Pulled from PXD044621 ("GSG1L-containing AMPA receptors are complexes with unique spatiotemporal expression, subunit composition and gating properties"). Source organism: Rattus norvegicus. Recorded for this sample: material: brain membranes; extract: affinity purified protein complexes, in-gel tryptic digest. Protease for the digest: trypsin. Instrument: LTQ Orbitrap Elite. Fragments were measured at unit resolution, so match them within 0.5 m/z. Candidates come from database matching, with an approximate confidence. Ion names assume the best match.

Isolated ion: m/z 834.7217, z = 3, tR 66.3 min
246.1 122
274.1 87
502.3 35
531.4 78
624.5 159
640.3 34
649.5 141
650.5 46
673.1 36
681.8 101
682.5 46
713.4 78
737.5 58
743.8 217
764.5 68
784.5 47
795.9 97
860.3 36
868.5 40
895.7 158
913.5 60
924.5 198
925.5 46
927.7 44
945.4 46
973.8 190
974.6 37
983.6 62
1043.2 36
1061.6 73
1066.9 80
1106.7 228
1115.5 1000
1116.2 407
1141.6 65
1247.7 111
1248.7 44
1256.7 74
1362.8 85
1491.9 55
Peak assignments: no ion series assigned
Interpretation: no reliable match